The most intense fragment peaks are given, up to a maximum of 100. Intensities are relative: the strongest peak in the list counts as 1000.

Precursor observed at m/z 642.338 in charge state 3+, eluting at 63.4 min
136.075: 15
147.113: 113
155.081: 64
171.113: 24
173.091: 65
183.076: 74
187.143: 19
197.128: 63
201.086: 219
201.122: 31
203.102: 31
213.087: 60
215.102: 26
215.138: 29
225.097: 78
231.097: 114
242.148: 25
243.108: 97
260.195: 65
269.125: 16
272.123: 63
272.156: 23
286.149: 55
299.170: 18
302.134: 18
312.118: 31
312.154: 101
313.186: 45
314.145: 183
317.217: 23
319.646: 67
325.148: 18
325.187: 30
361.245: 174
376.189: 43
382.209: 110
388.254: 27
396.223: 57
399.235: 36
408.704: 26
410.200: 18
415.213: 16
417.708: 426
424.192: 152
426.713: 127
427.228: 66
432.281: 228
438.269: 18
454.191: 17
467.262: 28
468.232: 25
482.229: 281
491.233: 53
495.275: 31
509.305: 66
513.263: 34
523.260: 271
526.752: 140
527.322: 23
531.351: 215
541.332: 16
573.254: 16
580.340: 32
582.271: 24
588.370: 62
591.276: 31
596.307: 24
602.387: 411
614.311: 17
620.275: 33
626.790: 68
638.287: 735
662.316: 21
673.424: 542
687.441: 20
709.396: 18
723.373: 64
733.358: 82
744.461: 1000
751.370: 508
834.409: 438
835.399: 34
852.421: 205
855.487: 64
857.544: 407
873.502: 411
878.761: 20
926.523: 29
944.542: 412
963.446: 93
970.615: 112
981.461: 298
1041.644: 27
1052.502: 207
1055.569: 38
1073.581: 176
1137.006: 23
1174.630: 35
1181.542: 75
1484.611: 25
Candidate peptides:
1) HSAQVDLTEAEAAAVATLK 99%
PTMs: none; Elemental formula: C82H137N23O30; Bonds covered: 16 of 18; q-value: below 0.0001; Order not shown by the fragments: H1-S2, A3-Q4
Fragment annotation: 147.113 -> y1, 260.195 -> y2, 361.245 -> y3, 432.281 -> y4, 531.351 -> y5, 602.387 -> y6, 673.424 -> y7, 744.461 -> y8, 873.502 -> y9, 944.542 -> y10, 1073.581 -> y11, 1174.630 -> y12, 225.097 -> b2, 424.192 -> b4, 523.260 -> b5, 638.287 -> b6, 319.646 -> b6^2, 751.370 -> b7, 376.189 -> b7^2, 852.421 -> b8, 426.713 -> b8^2, 981.461 -> b9, 491.233 -> b9^2, 1052.502 -> b10, 526.752 -> b10^2, 1181.542 -> b11, 591.276 -> b11^2, 626.790 -> b12^2, 662.316 -> b13^2, 855.487 -> y9-H2O, 926.523 -> y10-H2O, 1055.569 -> y11-H2O, 620.275 -> b6-H2O, 733.358 -> b7-H2O, 834.409 -> b8-H2O, 835.399 -> b8-NH3, 417.708 -> b8-H2O^2, 963.446 -> b9-H2O, 482.229 -> b9-H2O^2, 582.271 -> b11-H2O^2, 723.373 -> a7, 155.081 -> int. AT-H2O, 171.113 -> int. AV, 173.091 -> int. AT, 183.076 -> int. EA-H2O, 187.143 -> int. LT-CO, 197.128 -> int. LT-H2O, 201.086 -> int. EA, 203.102 -> int. TE-CO, 213.087 -> int. TE-H2O, 215.102 -> int. VD, 215.138 -> int. LT, 231.097 -> int. TE, 242.148 -> int. AAV, 272.123 -> int. AEA, 299.170 -> int. AQV, 302.134 -> int. TEA, 313.186 -> int. AAAV

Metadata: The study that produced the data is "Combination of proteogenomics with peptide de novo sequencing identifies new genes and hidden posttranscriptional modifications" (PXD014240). The specimen is from Sordaria macrospora. The sample: strain: R19027 (wild type); genotype: wild type; genome: PRJNA391581; material: mycelium; time: 7 days; medium: BMM liquid medium; method: trypsin digestion, pH 8. Digestion of the proteins employed trypsin.